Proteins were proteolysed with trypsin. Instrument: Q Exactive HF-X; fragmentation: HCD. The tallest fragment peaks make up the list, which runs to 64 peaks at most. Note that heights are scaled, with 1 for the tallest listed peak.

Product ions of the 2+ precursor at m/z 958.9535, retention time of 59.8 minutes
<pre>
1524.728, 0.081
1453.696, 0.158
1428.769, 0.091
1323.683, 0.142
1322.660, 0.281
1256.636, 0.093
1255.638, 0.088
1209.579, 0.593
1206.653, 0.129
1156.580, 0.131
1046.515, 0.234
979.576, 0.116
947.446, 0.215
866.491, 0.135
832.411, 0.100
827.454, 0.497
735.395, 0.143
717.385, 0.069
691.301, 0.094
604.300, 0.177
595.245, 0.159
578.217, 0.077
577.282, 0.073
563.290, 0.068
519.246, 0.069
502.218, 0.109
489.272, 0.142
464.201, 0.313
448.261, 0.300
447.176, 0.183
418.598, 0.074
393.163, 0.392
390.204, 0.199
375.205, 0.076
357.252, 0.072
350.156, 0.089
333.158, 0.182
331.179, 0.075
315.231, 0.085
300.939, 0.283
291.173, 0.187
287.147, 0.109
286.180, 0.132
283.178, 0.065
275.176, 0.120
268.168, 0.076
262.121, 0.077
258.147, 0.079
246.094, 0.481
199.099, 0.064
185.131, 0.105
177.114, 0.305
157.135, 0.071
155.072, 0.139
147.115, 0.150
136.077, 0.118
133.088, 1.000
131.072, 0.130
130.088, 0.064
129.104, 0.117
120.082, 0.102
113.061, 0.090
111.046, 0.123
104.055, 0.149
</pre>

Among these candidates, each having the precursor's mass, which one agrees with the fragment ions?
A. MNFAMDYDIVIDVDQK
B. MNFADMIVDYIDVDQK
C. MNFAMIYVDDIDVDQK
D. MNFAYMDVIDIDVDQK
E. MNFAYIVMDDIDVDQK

(C)
The b and y ion matches total 13 for A, 11 for B, 17 for C, 12 for D and 13 for E.

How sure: 99%
Fragment assignments:
1209.579 y10
246.094 b2
393.163 b3
464.201 b4
1322.660 y11
1046.515 y9
947.446 y8
390.204 y3
447.176 b4-NH3
333.158 int NFA
604.300 y5
595.245 b5
1453.696 y12
147.115 y1
104.055 M immonium
489.272 y4
275.176 y2
136.077 Y immonium
129.104 y1-H2O
120.082 F immonium
832.411 y7
691.301 b6-NH3
350.156 int FAM
1524.728 y13
258.147 y2-NH3
578.217 b5-NH3
262.121 int NF
717.385 y6
130.088 y1-NH3